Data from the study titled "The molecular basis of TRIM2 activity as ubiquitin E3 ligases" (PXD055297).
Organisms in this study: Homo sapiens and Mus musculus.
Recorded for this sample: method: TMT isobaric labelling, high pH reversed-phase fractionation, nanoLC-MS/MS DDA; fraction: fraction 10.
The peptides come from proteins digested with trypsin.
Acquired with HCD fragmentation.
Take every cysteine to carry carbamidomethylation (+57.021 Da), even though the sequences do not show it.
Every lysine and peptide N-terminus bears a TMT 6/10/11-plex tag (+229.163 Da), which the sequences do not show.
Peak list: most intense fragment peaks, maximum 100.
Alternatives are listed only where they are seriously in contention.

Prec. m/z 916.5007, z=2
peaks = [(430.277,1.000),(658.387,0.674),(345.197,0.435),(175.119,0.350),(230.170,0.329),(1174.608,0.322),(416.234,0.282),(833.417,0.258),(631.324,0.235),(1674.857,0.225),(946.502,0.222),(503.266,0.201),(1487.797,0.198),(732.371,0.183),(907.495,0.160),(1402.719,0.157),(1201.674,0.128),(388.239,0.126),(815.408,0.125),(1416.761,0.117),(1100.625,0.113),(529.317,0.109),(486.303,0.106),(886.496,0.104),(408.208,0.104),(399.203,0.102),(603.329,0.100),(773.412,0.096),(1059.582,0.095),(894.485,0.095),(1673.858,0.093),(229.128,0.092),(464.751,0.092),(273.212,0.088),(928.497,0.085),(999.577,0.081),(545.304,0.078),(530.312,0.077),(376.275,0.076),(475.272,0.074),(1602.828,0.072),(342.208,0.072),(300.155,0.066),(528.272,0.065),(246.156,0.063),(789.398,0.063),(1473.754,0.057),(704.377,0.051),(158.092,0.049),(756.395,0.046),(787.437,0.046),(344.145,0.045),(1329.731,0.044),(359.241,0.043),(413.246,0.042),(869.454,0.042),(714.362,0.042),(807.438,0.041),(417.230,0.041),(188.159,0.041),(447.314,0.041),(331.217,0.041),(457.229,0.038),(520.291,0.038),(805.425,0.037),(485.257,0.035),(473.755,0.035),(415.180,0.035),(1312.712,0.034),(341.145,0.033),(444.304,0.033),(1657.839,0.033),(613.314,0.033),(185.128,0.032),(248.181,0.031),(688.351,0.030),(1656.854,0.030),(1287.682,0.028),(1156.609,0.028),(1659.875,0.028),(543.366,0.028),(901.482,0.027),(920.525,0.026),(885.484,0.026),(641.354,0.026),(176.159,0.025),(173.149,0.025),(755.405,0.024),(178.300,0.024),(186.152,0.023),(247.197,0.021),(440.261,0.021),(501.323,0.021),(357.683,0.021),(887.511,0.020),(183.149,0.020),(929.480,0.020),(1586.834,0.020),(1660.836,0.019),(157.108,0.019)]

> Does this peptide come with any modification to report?
No modifications to list.

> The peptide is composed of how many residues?
The peptide is 15 residues long.

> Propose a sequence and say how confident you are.
DASQTTLLDLDALAR
Probability: 99%

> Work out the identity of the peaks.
[(430.277, "y(4)"), (658.387, "y(6)"), (345.197, "b(1)"), (175.119, "y(1)"), (230.170, "whole tag"), (1174.608, "b(9)"), (416.234, "b(2)"), (833.417, "b(6)"), (631.324, "b(4)"), (946.502, "b(7)"), (503.266, "b(3)"), (1487.797, "y(14)"), (732.371, "b(5)"), (907.495, "parent-H2O²⁺"), (1402.719, "b(11)"), (1201.674, "y(11)"), (388.239, "a(2)"), (815.408, "b(6)-H2O"), (1416.761, "y(13)"), (1100.625, "y(10)"), (886.496, "y(8)"), (603.329, "a(4)"), (773.412, "y(7)"), (1059.582, "b(8)"), (229.128, "y(2)-NH3"), (928.497, "b(7)-H2O"), (999.577, "y(9)"), (545.304, "y(5)"), (475.272, "a(3)"), (342.208, "y(3)-NH3"), (300.155, "LDA internal"), (528.272, "y(5)-NH3"), (246.156, "y(2)"), (1473.754, "b(12)"), (704.377, "a(5)"), (158.092, "y(1)-NH3"), (756.395, "y(7)-NH3"), (344.145, "DLD internal"), (1329.731, "y(12)"), (359.241, "y(3)"), (413.246, "y(4)-NH3"), (714.362, "b(5)-H2O"), (457.229, "LDLD internal"), (805.425, "a(6)"), (485.257, "b(3)-H2O"), (415.180, "DLDA internal"), (1312.712, "y(12)-NH3"), (613.314, "b(4)-H2O"), (185.128, "AL internal"), (1287.682, "b(10)"), (1156.609, "b(9)-H2O"), (641.354, "y(6)-NH3"), (755.405, "y(7)-H2O"), (929.480, "b(7)-NH3"), (1586.834, "b(13)"), (157.108, "y(1)-H2O")]